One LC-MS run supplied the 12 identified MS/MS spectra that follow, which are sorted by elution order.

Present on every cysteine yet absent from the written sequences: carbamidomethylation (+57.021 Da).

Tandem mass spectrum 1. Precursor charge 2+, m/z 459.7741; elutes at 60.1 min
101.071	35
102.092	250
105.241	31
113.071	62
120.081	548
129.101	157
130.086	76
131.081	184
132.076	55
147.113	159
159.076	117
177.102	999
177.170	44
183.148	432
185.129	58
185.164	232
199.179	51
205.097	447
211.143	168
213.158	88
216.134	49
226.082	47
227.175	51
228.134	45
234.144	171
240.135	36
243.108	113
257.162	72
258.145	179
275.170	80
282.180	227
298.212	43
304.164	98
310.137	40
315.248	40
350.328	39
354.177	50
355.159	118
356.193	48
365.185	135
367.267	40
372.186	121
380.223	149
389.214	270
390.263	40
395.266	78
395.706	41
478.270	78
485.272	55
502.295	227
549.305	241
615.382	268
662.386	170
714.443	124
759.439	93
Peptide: GFVIINQK
Match confidence: high, 99%
Not ruled out: -
Theoretical neutral mass: 917.5335 Da | Share of listed intensity explained: 58% | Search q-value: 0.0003 | Observed mass: 917.534 Da
Explained peaks: imm. Q at 101.071 | imm. F at 120.081 | y1-H2O at 129.101 | y1-NH3 at 130.086 | y1 at 147.113 | a2 at 177.102 | int(VI-CO) at 185.164 | int(II-CO) at 199.179 | b2 at 205.097 | int(VI) at 213.158 | int(II) at 227.175 | int(IN) at 228.134 | int(NQ) at 243.108 | y2-H2O at 257.162 | y2-NH3 at 258.145 | y2 at 275.170 | b3 at 304.164 | int(INQ) at 356.193 | y3-NH3 at 372.186 | y3 at 389.214 | y4-NH3 at 485.272 | y4 at 502.295 | y5 at 615.382 | y6 at 714.443

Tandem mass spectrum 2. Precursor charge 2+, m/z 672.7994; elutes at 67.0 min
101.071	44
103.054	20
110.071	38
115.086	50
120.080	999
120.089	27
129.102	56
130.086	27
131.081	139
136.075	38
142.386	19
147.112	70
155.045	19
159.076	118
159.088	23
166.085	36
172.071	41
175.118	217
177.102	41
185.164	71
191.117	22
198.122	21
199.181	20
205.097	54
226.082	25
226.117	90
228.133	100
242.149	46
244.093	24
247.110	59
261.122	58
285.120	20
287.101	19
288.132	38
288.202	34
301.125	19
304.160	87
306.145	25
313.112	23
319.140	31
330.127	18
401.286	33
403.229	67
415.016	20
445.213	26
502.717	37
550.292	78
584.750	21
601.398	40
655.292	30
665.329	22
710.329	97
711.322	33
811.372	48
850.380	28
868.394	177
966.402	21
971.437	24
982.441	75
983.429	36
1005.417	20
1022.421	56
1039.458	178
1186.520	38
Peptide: SAFGNGTCFVER
Match confidence: high, 99%
Not ruled out: -
Theoretical neutral mass: 1343.5928 Da | Share of listed intensity explained: 64% | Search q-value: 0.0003 | Observed mass: 1343.584 Da
Explained peaks: imm. F at 120.080 | a2 at 131.081 | b2 at 159.076 | int(GN) at 172.071 | y1 at 175.118 | int(FG-CO) at 177.102 | int(FG) at 205.097 | b3-H2O at 288.132 | y2 at 304.160 | b3 at 306.145 | int(FGN) at 319.140 | y3 at 403.229 | y4 at 550.292 | y5 at 710.329 | y6 at 811.372 | y7-H2O at 850.380 | y7 at 868.394 | y8 at 982.441 | y9-NH3 at 1022.421 | y9 at 1039.458 | y10 at 1186.520

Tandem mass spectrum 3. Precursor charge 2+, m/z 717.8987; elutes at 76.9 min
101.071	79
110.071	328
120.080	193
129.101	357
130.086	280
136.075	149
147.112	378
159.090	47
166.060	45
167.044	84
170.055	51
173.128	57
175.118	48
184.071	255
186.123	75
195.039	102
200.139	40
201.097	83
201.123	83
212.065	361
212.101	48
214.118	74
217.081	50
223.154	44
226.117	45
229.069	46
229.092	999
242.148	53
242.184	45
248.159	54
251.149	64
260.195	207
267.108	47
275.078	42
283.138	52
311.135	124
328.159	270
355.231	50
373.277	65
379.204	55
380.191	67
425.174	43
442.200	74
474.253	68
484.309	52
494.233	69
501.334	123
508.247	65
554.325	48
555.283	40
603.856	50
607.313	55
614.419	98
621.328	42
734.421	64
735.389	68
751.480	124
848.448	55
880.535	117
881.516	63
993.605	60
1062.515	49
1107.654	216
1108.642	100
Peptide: NNVNLEHIQILK
Match confidence: fairly high, 90%
Not ruled out: -
Theoretical neutral mass: 1433.7991 Da | Share of listed intensity explained: 73% | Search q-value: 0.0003 | Observed mass: 1433.783 Da
Explained peaks: imm. Q at 101.071 | imm. H at 110.071 | y1-H2O at 129.101 | y1-NH3 at 130.086 | y1 at 147.112 | int(NV-CO) at 186.123 | a2 at 201.097 | b2-NH3 at 212.065 | int(NV) at 214.118 | int(HI-CO) at 223.154 | b2 at 229.092 | int(IQ) at 242.148 | y2-H2O at 242.184 | int(HI) at 251.149 | y2 at 260.195 | int(EH) at 267.108 | b3-NH3 at 311.135 | b3 at 328.159 | int(IQI) at 355.231 | y3 at 373.277 | int(HIQ) at 379.204 | int(LEH) at 380.191 | b4-NH3 at 425.174 | b4 at 442.200 | y4-NH3 at 484.309 | int(NLEH) at 494.233 | y4 at 501.334 | int(EHIQ) at 508.247 | y9++ at 554.325 | b5 at 555.283 | y10++ at 603.856 | y5 at 614.419 | y6 at 751.480 | y7 at 880.535 | y8 at 993.605 | b9 at 1062.515 | y9 at 1107.654

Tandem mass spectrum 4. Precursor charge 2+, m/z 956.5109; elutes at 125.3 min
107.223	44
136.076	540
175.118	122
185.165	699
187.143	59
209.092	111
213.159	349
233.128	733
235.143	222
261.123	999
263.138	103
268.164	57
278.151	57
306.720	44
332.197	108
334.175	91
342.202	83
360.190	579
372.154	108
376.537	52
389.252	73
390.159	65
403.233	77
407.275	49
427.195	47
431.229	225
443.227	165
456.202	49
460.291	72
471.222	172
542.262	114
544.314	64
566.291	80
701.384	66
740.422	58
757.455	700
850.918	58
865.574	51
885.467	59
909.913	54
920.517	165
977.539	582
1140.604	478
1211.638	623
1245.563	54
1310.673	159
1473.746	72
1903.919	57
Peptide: LVEPYVAYGYPSLATIR
Match confidence: high, 99%
Not ruled out: -
Theoretical neutral mass: 1911.0142 Da | Share of listed intensity explained: 78% | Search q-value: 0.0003 | Observed mass: 1911.007 Da
Explained peaks: imm. Y at 136.076 | y1 at 175.118 | a2 at 185.165 | b2 at 213.159 | int(PY-CO) at 233.128 | int(YV-CO) at 235.143 | int(PY) at 261.123 | int(YV) at 263.138 | int(YVA) at 334.175 | b3 at 342.202 | int(PYV) at 360.190 | y3 at 389.252 | int(PYVA) at 431.229 | y4 at 460.291 | b6 at 701.384 | y7-NH3 at 740.422 | y7 at 757.455 | y8 at 920.517 | y9 at 977.539 | y10 at 1140.604 | y11 at 1211.638

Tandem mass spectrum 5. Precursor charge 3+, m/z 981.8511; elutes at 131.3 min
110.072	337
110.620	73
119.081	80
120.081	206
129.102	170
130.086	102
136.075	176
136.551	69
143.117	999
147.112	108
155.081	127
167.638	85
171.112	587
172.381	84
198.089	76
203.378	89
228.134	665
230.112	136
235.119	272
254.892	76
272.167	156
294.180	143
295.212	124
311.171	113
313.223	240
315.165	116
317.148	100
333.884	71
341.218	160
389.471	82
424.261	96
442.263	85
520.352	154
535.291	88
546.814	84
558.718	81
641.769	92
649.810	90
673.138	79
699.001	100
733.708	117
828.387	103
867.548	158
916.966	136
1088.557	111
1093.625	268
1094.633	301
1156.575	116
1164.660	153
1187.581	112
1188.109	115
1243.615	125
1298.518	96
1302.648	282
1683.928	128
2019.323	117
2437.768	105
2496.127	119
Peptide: GLGITQSLGWVHYETHAPEPHILLFK
Match confidence: fairly high, 90%
Not ruled out: -
Theoretical neutral mass: 2942.5443 Da | Share of listed intensity explained: 60% | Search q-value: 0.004 | Observed mass: 2942.531 Da
Explained peaks: imm. H at 110.072 | imm. F at 120.081 | y1-H2O at 129.102 | y1-NH3 at 130.086 | imm. Y at 136.075 | a2 at 143.117 | y1 at 147.112 | b2 at 171.112 | b3 at 228.134 | int(TQ) at 230.112 | int(PH) at 235.119 | y2 at 294.180 | a4 at 313.223 | b4 at 341.218 | b5-H2O at 424.261 | b5 at 442.263 | y4 at 520.352 | y7 at 867.548 | b17-H2O++ at 916.966 | y9 at 1093.625 | y9 M+1 at 1094.633 | y10 at 1164.660

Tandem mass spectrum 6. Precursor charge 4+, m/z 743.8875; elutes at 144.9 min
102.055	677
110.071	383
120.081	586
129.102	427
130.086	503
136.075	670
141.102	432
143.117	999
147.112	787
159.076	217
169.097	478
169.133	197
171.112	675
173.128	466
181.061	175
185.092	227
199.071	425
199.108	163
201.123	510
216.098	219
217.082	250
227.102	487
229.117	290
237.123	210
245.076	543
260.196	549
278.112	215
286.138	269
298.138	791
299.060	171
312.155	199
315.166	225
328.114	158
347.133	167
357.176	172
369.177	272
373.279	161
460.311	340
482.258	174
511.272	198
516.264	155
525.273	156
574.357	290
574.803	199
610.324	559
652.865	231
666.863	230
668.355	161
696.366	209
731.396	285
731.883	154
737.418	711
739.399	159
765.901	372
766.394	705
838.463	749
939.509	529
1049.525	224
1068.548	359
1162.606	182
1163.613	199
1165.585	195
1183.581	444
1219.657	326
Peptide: APEALFHPSVLGLESAGIDETTYNSILK
Match confidence: high, 99%
Not ruled out: -
Theoretical neutral mass: 2971.5179 Da | Share of listed intensity explained: 89% | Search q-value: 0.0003 | Observed mass: 2971.521 Da
Explained peaks: imm. E at 102.055 | imm. H at 110.071 | imm. F at 120.081 | y1-H2O at 129.102 | y1-NH3 at 130.086 | imm. Y at 136.075 | a2 at 141.102 | int(LG-CO) at 143.117 | y1 at 147.112 | int(SA) at 159.076 | b2 at 169.097 | int(LG) at 171.112 | int(SI-CO) at 173.128 | int(PS) at 185.092 | int(ES-H2O) at 199.071 | int(PE-CO) at 199.108 | int(SI) at 201.123 | int(SAG) at 216.098 | int(ES) at 217.082 | int(PE) at 227.102 | int(ID) at 229.117 | int(DE) at 245.076 | y2 at 260.196 | int(YN) at 278.112 | int(GID) at 286.138 | b3 at 298.138 | int(NSI) at 315.166 | int(AGID) at 357.176 | b4 at 369.177 | y3 at 373.279 | y4 at 460.311 | b5 at 482.258 | b10-H2O++ at 516.264 | b10++ at 525.273 | y5 at 574.357 | b12++ at 610.324 | b13++ at 666.863 | b14++ at 731.396 | y6 at 737.418 | b15-H2O++ at 765.901 | b7 at 766.394 | y7 at 838.463 | y8 at 939.509 | b10 at 1049.525 | y9 at 1068.548 | b11 at 1162.606 | b11 M+1 at 1163.613 | y10-H2O at 1165.585 | y10 at 1183.581 | b12 at 1219.657

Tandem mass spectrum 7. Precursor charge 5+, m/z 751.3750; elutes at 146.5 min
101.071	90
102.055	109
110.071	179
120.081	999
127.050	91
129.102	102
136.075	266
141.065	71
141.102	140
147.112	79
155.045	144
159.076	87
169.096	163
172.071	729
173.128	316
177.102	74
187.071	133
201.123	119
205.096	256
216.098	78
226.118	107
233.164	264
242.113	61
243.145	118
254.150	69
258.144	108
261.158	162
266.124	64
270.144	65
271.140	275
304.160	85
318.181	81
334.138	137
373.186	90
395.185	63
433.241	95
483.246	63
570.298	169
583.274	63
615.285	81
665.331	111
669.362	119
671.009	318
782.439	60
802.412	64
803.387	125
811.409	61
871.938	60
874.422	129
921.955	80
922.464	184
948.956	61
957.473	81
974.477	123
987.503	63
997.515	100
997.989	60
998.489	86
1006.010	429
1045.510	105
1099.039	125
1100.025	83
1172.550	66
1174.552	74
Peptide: GNVFTNYQTGTILFGEPATNAQHSFFQLVHQGTK
Match confidence: fairly high, 90%
Not ruled out: -
Theoretical neutral mass: 3751.8383 Da | Share of listed intensity explained: 70% | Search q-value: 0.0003 | Observed mass: 3751.839 Da
Explained peaks: imm. Q at 101.071 | imm. E at 102.055 | imm. H at 110.071 | imm. F at 120.081 | y1-H2O at 129.102 | imm. Y at 136.075 | int(TG-H2O) at 141.065 | int(PA-CO) at 141.102 | y1 at 147.112 | b2-NH3 at 155.045 | int(TG) at 159.076 | int(PA) at 169.096 | b2 at 172.071 | int(FG-CO) at 177.102 | int(GE) at 187.071 | int(FG) at 205.096 | int(TN) at 216.098 | int(LF-CO) at 233.164 | a3 at 243.145 | int(LF) at 261.158 | int(QH) at 266.124 | int(PAT) at 270.144 | b3 at 271.140 | int(LFG) at 318.181 | int(FGE) at 334.138 | y4 at 433.241 | y5 at 570.298 | b6-H2O at 615.285 | y6 at 669.362 | y18+++ at 671.009 | y7 at 782.439 | y16++ at 921.955 | y17-NH3++ at 948.956 | y17++ at 957.473 | y18++ at 1006.010 | y20++ at 1099.039

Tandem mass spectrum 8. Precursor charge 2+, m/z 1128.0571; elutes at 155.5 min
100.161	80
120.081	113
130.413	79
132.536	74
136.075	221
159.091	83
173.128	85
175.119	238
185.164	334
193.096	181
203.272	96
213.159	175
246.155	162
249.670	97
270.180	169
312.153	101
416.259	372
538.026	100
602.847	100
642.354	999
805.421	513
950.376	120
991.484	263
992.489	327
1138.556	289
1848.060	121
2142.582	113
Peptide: VIGYDDVNQLFWYPEGIAR
Match confidence: high, 99%
Not ruled out: -
Theoretical neutral mass: 2254.1059 Da | Share of listed intensity explained: 76% | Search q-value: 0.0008 | Observed mass: 2254.100 Da
Explained peaks: imm. F at 120.081 | imm. Y at 136.075 | imm. W at 159.091 | y1 at 175.119 | a2 at 185.164 | b2 at 213.159 | y2 at 246.155 | b3 at 270.180 | y4 at 416.259 | y6 at 642.354 | y7 at 805.421 | y8 at 991.484 | y8 M+1 at 992.489 | y9 at 1138.556

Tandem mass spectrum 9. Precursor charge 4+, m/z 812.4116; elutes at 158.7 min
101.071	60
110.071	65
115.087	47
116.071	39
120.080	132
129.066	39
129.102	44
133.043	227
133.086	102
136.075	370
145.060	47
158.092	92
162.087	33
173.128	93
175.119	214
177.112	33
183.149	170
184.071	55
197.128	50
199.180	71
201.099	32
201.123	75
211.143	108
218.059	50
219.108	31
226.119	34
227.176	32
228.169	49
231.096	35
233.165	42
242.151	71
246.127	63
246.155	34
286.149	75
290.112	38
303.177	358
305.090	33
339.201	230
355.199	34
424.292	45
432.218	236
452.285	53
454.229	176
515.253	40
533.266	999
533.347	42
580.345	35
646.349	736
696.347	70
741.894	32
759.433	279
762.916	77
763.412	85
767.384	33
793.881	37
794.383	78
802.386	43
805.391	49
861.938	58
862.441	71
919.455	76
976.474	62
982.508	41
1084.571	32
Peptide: AGLPLQDLEFIQFHPSGIYGSGCLITEGAR
Match confidence: high, 99%
Not ruled out: -
Theoretical neutral mass: 3245.6179 Da | Share of listed intensity explained: 78% | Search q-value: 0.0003 | Observed mass: 3245.617 Da
Explained peaks: a2 at 101.071 | imm. H at 110.071 | imm. F at 120.080 | b2 at 129.066 | imm. C(cam) at 133.043 | imm. Y at 136.075 | int(SG) at 145.060 | y1-NH3 at 158.092 | y1 at 175.119 | int(LP-CO) at 183.149 | int(LI-CO) at 199.180 | int(LP) at 211.143 | int(GC) at 218.059 | int(LI) at 227.176 | int(TE) at 231.096 | b3 at 242.151 | y2 at 246.155 | y3-NH3 at 286.149 | y3 at 303.177 | int(SGC) at 305.090 | b4 at 339.201 | int(PSGI) at 355.199 | a5 at 424.292 | y4 at 432.218 | b5 at 452.285 | int(PLQD) at 454.229 | y5-H2O at 515.253 | y5 at 533.266 | b6 at 580.345 | y6 at 646.349 | y7 at 759.433 | y8 at 919.455 | y9 at 976.474 | b18++ at 982.508 | b10 at 1084.571

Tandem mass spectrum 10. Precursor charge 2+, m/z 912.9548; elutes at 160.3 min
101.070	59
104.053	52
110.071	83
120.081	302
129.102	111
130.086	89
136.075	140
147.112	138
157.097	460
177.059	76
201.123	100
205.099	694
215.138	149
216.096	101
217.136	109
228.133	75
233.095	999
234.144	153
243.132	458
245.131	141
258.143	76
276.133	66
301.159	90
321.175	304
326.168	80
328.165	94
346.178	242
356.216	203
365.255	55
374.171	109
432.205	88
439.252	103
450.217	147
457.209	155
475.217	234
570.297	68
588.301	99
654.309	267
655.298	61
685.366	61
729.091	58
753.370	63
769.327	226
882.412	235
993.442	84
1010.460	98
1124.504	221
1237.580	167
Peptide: TMLELLNQLDGFESSK
Match confidence: high, 99%
Not ruled out: -
Theoretical neutral mass: 1823.8975 Da | Share of listed intensity explained: 78% | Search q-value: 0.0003 | Observed mass: 1823.895 Da
Explained peaks: imm. Q at 101.070 | imm. M at 104.053 | imm. F at 120.081 | y1-H2O at 129.102 | y1-NH3 at 130.086 | y1 at 147.112 | a2 at 205.099 | int(LE-CO) at 215.138 | int(ML-CO) at 217.136 | int(LN) at 228.133 | b2 at 233.095 | y2 at 234.144 | int(LE) at 243.132 | int(ML) at 245.131 | y3 at 321.175 | b3-H2O at 328.165 | b3 at 346.178 | int(LEL) at 356.216 | int(MLE) at 374.171 | y4-H2O at 432.205 | y4 at 450.217 | b4-H2O at 457.209 | b4 at 475.217 | b5-H2O at 570.297 | b5 at 588.301 | y6 at 654.309 | y7 at 769.327 | y8 at 882.412 | y9-NH3 at 993.442 | y9 at 1010.460 | y10 at 1124.504

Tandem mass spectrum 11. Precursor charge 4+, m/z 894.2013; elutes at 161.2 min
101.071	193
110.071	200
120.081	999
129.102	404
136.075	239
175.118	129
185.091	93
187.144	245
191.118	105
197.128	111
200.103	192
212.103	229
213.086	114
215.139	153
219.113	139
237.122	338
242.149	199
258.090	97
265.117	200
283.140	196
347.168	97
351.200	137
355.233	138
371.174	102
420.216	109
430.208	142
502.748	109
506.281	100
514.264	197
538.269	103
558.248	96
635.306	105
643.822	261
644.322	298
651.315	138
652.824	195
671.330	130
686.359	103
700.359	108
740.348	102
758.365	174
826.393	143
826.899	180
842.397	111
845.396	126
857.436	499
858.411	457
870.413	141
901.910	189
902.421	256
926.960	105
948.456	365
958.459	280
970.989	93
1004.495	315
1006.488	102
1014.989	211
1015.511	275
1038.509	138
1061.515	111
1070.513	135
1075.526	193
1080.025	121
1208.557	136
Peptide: KGGEGELSVFAKQITLLSPCLHM[+15.9949]LPAEHYGFK
Match confidence: fairly high, 90%
Not ruled out: -
Theoretical neutral mass: 3572.8160 Da | Share of listed intensity explained: 64% | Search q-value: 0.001 | Observed mass: 3572.776 Da
Explained peaks: imm. Q at 101.071 | imm. H at 110.071 | imm. F at 120.081 | y1-H2O at 129.102 | imm. Y at 136.075 | int(SP) at 185.091 | int(IT-CO) at 187.144 | int(FA-CO) at 191.118 | int(IT-H2O) at 197.128 | int(IT) at 215.139 | int(FA) at 219.113 | int(QI) at 242.149 | int(PC) at 258.090 | y3 at 351.200 | b8-NH3++ at 371.174 | b9-H2O++ at 420.216 | b10++ at 502.748 | y4 at 514.264 | b11++ at 538.269 | b6 at 558.248 | y5 at 651.315 | b7 at 671.330 | b8-H2O at 740.348 | b8 at 758.365 | y14-CH4SO++ at 826.393 | y14-CH4SO++ M+1 at 826.899 | b9 at 857.436 | y14++ at 858.411 | y15++ at 901.910 | y8 at 948.456 | y16++ at 958.459 | b10 at 1004.495 | y17-NH3++ at 1006.488 | y17++ at 1014.989 | y9 at 1061.515 | b11 at 1075.526 | y10 at 1208.557

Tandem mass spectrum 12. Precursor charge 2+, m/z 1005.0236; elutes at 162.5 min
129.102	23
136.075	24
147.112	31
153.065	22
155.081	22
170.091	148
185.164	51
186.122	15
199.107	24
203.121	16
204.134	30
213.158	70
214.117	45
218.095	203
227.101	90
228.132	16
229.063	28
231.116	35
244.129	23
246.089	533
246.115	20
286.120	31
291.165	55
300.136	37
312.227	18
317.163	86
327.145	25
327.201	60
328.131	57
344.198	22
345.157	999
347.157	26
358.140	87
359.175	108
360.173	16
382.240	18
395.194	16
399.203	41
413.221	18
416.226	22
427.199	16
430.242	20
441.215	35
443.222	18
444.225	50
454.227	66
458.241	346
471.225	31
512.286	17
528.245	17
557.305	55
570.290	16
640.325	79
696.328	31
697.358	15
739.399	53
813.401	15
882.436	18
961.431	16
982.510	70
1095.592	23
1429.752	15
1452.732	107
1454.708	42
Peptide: NMVIVPEM[+15.9949]IGSVIGVYSGK
Match confidence: fairly high, 90%
Not ruled out: -
Theoretical neutral mass: 2008.0373 Da | Share of listed intensity explained: 70% | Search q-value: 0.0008 | Observed mass: 2008.033 Da
Explained peaks: y1-H2O at 129.102 | imm. Y at 136.075 | y1 at 147.112 | int(VI-CO) at 185.164 | y2-H2O at 186.122 | int(PE-CO) at 199.107 | int(MV-CO) at 203.121 | y2 at 204.134 | int(VI) at 213.158 | a2 at 218.095 | int(PE) at 227.101 | b2-NH3 at 229.063 | int(MV) at 231.116 | int(GSV) at 244.129 | b2 at 246.089 | y3 at 291.165 | int(VIV) at 312.227 | a3 at 317.163 | b3-H2O at 327.145 | b3-NH3 at 328.131 | int(MVI) at 344.198 | b3 at 345.157 | a4 at 430.242 | b4-NH3 at 441.215 | y4 at 454.227 | b4 at 458.241 | b5 at 557.305 | y14 at 1452.732

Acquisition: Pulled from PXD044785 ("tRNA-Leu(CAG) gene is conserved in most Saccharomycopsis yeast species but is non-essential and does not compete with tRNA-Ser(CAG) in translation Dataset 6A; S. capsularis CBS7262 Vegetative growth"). Organism: Saccharomycopsis capsularis. Cells scraped from YPD agar; Preomics iST lysis, LysC/trypsin digestion, optional iST column fractionation; C18 nanoLC (60 min for fractions, 180 min for whole lysate) on Q Exactive, DDA top-12 HCD. The sample: strain: CBS7262; material: cells; time: vegetative growth, 3 days; medium: YPD agar. Proteolysis was carried out with trypsin. Spectra were recorded on Q Exactive using HCD fragmentation.